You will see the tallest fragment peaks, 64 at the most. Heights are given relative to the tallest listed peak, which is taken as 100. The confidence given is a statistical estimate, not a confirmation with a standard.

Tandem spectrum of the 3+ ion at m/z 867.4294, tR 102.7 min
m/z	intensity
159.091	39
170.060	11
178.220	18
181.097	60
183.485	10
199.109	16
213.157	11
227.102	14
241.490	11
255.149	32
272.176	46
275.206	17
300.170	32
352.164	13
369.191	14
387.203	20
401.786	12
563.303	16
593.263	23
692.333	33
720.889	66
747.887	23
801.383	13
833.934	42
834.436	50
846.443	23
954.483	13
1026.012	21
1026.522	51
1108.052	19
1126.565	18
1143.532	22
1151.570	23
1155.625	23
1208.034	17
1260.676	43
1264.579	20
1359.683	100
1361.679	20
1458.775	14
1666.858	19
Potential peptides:
1) WLSYPETQHVPLSQHMLGFAMK | 0.90
PTMs: none
Calculated mass: 2599.2716 Da
Precursor mass error: -2.0 ppm
Explained intensity: 42%
From protein: Cytochrome P450 20A1 (CYP20A1, Q6UW02)
Residues: 153-174
Explained peaks:
immonium W: 159.091
a(2): 272.176
b(2): 300.170
b(3)-H2O: 369.191
b(3): 387.203
int(PETQHV): 692.333
y(13)-H2O++: 720.889
y(18)++: 1026.012
y(18)++ isotope: 1026.522
b(19)++: 1126.565
y(12): 1359.683
y(13): 1458.775

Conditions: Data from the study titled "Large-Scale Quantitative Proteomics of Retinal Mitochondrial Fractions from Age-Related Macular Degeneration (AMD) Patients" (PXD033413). The sample was obtained from Homo sapiens. Recorded for this sample: material: retinal pigment epithelium, organelle-enriched fraction; clinical group: no AMD (Minnesota Grading System stage 1). Proteins were subjected to digestion with trypsin. Run on Orbitrap Fusion Lumos.